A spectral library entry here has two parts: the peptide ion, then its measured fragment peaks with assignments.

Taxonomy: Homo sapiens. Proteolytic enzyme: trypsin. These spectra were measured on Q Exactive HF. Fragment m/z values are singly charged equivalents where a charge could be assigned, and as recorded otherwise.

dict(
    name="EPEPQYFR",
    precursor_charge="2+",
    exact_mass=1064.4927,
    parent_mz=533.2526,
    x=[710.361, 666.368, 181.097, 485.251, 175.119, 613.311, 209.092, 270.145, 322.187, 596.282, 575.289, 226.118, 337.151, 821.384, 456.229, 198.124, 247.106, 283.144, 158.093, 305.160, 199.107, 688.374, 355.683, 389.182, 288.155, 704.111, 347.173, 191.081, 888.414, 302.227, 227.102, 183.150, 648.362, 177.839, 363.675, 495.226],
    abundance=[100.0, 96.9, 55.5, 50.0, 48.7, 43.9, 42.2, 41.5, 31.4, 30.3, 23.1, 20.9, 19.9, 19.7, 14.2, 13.2, 12.9, 12.6, 12.1, 12.1, 11.8, 11.7, 10.2, 9.4, 9.4, 8.7, 8.5, 7.9, 7.8, 7.8, 7.4, 6.9, 6.7, 5.8, 5.8, 5.5],
    ion=["y5", "", "", "y3", "y1", "y4", "b2-H2O", "", "y2", "y4-NH3", "", "internal-PQ", "", "", "", "internal-PQ-CO", "", "", "y1-NH3", "y2-NH3", "a2", "", "y5++", "internal-PQY", "", "", "y5-NH3++", "", "", "", "b2", "", "", "", "", ""]
)
Estimated probability: 99%

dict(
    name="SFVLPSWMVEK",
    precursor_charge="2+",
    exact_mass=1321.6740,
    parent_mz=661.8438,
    x=[235.107, 207.112, 876.427, 334.176, 371.171, 502.210, 159.091, 353.160, 601.281, 506.262, 474.216, 375.223, 989.518, 692.341, 779.374, 175.119, 201.123, 484.197, 147.112, 289.155, 276.154, 185.092, 185.164, 730.332, 331.197, 258.144, 583.270, 426.212, 560.276, 405.159, 274.118, 714.362, 573.280, 162.091, 318.126, 175.089, 858.413, 1088.576, 245.128, 157.096, 240.134, 199.179, 231.115, 290.131, 712.309, 203.121, 247.142, 197.129, 187.107, 343.175, 228.134, 702.322, 615.285, 167.081, 230.113, 244.162, 217.134, 183.148, 155.081, 187.143, 789.350, 215.138, 229.116, 875.421],
    abundance=[100.0, 88.1, 56.7, 31.5, 26.7, 20.9, 15.1, 14.2, 12.8, 11.6, 11.4, 11.2, 10.7, 9.4, 9.3, 7.0, 6.8, 5.9, 5.9, 5.9, 5.8, 5.8, 5.6, 5.6, 5.5, 5.3, 5.2, 5.1, 4.9, 4.7, 4.4, 4.4, 4.2, 3.9, 3.9, 3.6, 3.5, 3.1, 3.0, 2.9, 2.8, 2.6, 2.6, 2.5, 2.5, 2.2, 2.2, 2.2, 2.1, 2.1, 2.1, 2.1, 2.0, 1.9, 1.9, 1.9, 1.8, 1.8, 1.8, 1.7, 1.7, 1.6, 1.6, 1.6],
    ion=["b2", "a2", "y7", "b3", "internal-PSW", "internal-PSWM", "imm. W", "internal-PSW-H2O", "internal-PSWMV", "y4", "", "y3", "y8", "y5", "y6", "", "internal-VE-CO", "", "y1", "", "y2", "internal-PS", "", "", "", "y2-H2O", "", "", "", "internal-SWM", "internal-SW", "", "", "", "internal-WM", "", "y7-H2O", "y9", "", "internal-PS-CO", "", "", "internal-MV", "internal-WM-CO", "", "internal-MV-CO", "internal-FV", "", "", "", "", "", "", "internal-PS-H2O", "", "", "", "", "", "", "", "", "internal-VE", ""]
)
Estimated probability: 99%

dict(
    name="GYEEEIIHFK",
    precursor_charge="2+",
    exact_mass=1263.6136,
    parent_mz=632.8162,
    x=[193.097, 715.429, 687.433, 616.358, 204.135, 1032.596, 351.202, 431.240, 1263.719, 549.303, 221.093, 147.113, 588.361, 201.124, 885.534, 895.509, 175.119, 294.181, 215.139, 171.113, 794.467, 1022.590, 181.097, 1044.536, 913.528, 213.087, 197.129, 187.108, 199.108, 544.325, 242.151, 229.118, 786.457, 517.289, 705.140, 259.093, 285.136, 169.133, 328.164, 751.364, 216.099, 251.149, 186.125, 808.401, 624.348, 1089.610, 1118.598, 589.375, 173.130, 1061.586, 915.510, 225.122, 493.287, 274.187, 229.092, 193.564, 153.857, 355.890, 360.162, 166.061, 380.194, 230.075, 158.091, 185.166],
    abundance=[100.0, 68.9, 51.8, 46.7, 45.8, 40.1, 37.3, 33.3, 33.2, 31.3, 27.7, 27.2, 20.2, 19.2, 18.0, 17.8, 17.1, 16.9, 15.3, 15.1, 14.8, 14.0, 13.7, 13.0, 12.9, 11.4, 11.4, 11.3, 11.2, 10.7, 10.4, 10.2, 10.1, 9.9, 9.6, 8.9, 8.6, 8.5, 8.5, 8.5, 8.4, 8.0, 8.0, 8.0, 7.7, 7.6, 7.3, 7.1, 7.1, 7.0, 6.9, 6.8, 6.7, 6.7, 6.5, 6.1, 6.1, 6.0, 6.0, 5.8, 5.8, 5.4, 5.2, 5.2],
    ion=["a2", "", "", "", "", "", "", "y3", "", "", "b2", "y1", "", "", "", "", "", "y2", "", "", "", "", "", "y8", "", "", "", "", "", "y4", "", "", "y6", "", "", "", "", "", "", "", "", "", "", "", "", "", "", "", "", "", "", "", "", "", "", "", "", "", "", "", "", "", "", ""]
)
Estimated probability: 99%

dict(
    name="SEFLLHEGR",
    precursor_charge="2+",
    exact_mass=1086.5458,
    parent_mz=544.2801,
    x=[611.327, 217.082, 498.243, 871.480, 724.410, 189.087, 364.151, 232.141, 361.184, 249.624, 175.119, 233.165, 171.076, 267.109, 279.134, 251.151, 154.050, 223.108, 213.122, 481.215, 261.160, 158.092, 380.193, 463.205, 295.129, 438.208, 249.098, 229.119, 147.113, 351.071, 319.128, 213.146, 166.061, 362.708, 551.293, 201.124, 707.388, 657.298, 215.114, 364.236, 346.138, 198.088, 159.091, 155.093, 249.124, 223.156, 341.156, 239.114, 199.179, 724.273, 436.241, 594.301, 477.233, 493.271, 173.092, 560.275, 305.137, 213.088, 148.060, 357.186, 187.145, 199.072, 483.308, 155.081],
    abundance=[100.0, 81.1, 72.0, 54.4, 50.4, 47.2, 36.3, 29.7, 21.9, 18.7, 17.0, 13.9, 13.4, 13.1, 12.6, 12.5, 11.8, 10.7, 10.2, 8.4, 8.2, 8.1, 8.1, 6.2, 6.1, 6.0, 6.0, 5.9, 5.8, 5.5, 5.2, 4.9, 4.7, 4.6, 4.4, 4.3, 4.0, 4.0, 4.0, 3.9, 3.8, 3.8, 3.7, 3.7, 3.5, 3.5, 3.4, 3.4, 3.3, 3.3, 3.2, 3.1, 3.1, 3.1, 3.1, 3.1, 3.0, 2.9, 2.9, 2.7, 2.7, 2.6, 2.6, 2.5],
    ion=["y5", "b2", "y4", "y7", "y6", "a2", "b3", "y2", "y3", "y4++", "y1", "internal-FL-CO", "", "internal-HE", "", "internal-LH", "", "", "", "y4-NH3", "internal-FL", "y1-NH3", "internal-LHE", "", "", "", "internal-HE-H2O", "", "", "", "", "", "", "y6++", "", "", "y6-NH3", "", "y2-NH3", "internal-LLH", "b3-H2O", "", "", "", "", "internal-LH-CO", "", "internal-HE-CO", "", "", "y7++", "y5-NH3", "b4", "", "", "", "", "", "", "", "", "b2-H2O", "", ""]
)
Estimated probability: 99%

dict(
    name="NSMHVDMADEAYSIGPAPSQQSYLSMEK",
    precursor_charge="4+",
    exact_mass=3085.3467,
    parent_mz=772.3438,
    x=[1297.607, 1130.422, 1001.381, 1201.462, 494.227, 857.411, 684.279, 470.179, 443.191, 155.081, 815.318, 886.353, 372.153, 569.250, 887.372, 1051.483, 313.149, 607.312, 1179.540, 258.145, 245.077, 770.378, 344.159, 295.140, 858.396, 733.363, 985.470, 276.155, 147.113, 1200.569, 251.103, 891.425, 634.294, 226.118, 1279.591, 1434.542, 169.098, 663.318, 1373.615, 441.212, 869.340, 968.447, 157.097, 1540.740, 185.091, 804.384, 173.128, 1433.546, 207.113, 201.123, 407.196, 223.108, 576.276, 235.107, 641.292, 1096.489, 950.429, 969.437, 233.092, 1183.499, 986.458, 442.189, 798.299, 640.798],
    abundance=[100.0, 72.3, 70.0, 65.7, 35.4, 31.2, 31.2, 25.7, 23.7, 23.3, 22.5, 22.5, 21.8, 21.5, 21.1, 19.0, 19.0, 18.8, 17.5, 16.1, 15.8, 15.5, 14.6, 14.5, 13.3, 12.4, 12.4, 12.3, 12.3, 12.2, 12.1, 12.0, 11.9, 11.7, 11.5, 11.4, 10.6, 10.3, 10.1, 9.9, 9.8, 9.6, 9.5, 9.3, 9.2, 9.1, 8.9, 8.7, 8.6, 8.6, 8.2, 8.1, 7.5, 7.4, 7.2, 7.2, 7.0, 7.0, 6.8, 6.8, 6.8, 6.6, 6.6, 6.4],
    ion=["y11", "b10", "b9", "b11", "y4", "y7", "b6", "b4", "", "internal-GP", "b7", "b8", "", "b5", "", "", "internal-PSQ", "y5", "", "y2-H2O", "internal-DE", "y6", "internal-SQQ", "internal-PSQ-H2O", "", "y13++", "y8", "y2", "y1", "y10", "internal-YS", "", "", "internal-GPA", "y11-H2O", "b13-NH3", "internal-PA", "", "", "internal-PSQQ", "b8-NH3", "y8-NH3", "internal-PS-CO", "", "internal-PS", "", "internal-SI-CO", "b13-H2O", "internal-AY-CO", "internal-SI", "y3", "internal-YS-CO", "", "internal-AY", "", "y9-NH3", "", "", "internal-YS-H2O", "", "", "a4", "b7-NH3", "y11-NH3++"]
)
Estimated probability: 99%